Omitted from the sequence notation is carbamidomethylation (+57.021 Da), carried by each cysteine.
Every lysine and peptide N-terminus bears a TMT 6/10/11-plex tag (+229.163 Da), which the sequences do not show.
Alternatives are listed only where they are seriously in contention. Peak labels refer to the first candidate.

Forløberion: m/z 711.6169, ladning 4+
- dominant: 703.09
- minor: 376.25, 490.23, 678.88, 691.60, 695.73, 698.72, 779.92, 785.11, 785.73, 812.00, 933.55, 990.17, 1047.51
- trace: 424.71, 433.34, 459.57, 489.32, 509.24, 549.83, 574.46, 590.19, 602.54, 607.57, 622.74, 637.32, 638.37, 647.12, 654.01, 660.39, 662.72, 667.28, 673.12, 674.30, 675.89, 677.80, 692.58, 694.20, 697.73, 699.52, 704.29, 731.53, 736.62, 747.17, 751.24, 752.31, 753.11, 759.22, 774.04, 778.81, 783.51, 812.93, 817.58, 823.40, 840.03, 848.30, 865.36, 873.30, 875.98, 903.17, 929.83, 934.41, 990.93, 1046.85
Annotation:
ion	m/z
y1 +K	376.25
y2 +N	490.23
y3 +M[Oxidation]	637.32
y5 +NN	865.36
y9^2	675.89
b10^2	812.00
b11^2 +Q	875.98
b12^2 +D	933.55
b13^2 +L	990.17
b14^2 +N	1047.51
b9-H3PO4^2	698.72
Plausible peptides:
- EPATLKDS[Phospho]LEQDLNNM[Oxidation]NK, 90%
- EPAT[Phospho]LKDSLEQDLNNM[Oxidation]NK, 5%
The doubt is over which residue is modified.
Mods: phosphorylation on S8 and oxidation on M16
Calculated monoisotopic mass: 2842.4392 Da
Precursor error: -0.3 ppm
Matched intensity: 25%
Cleavages seen: 9 of 17
Protein: Apolipoprotein A-V (APOA5, Q6Q788)
Position in protein: 52-69
Organism: Homo sapiens
Measured neutral mass: 2842.438 Da

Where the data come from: The specimen is from Homo sapiens. Conditions of this sample: material: liver biopsy; clinical group: chronic hepatitis C virus infection; treatment: before and after direct-acting antiviral therapy mixed in TMT plex. MS instrument: Orbitrap Fusion. Fragments were measured at unit resolution, so match them within 0.5 m/z.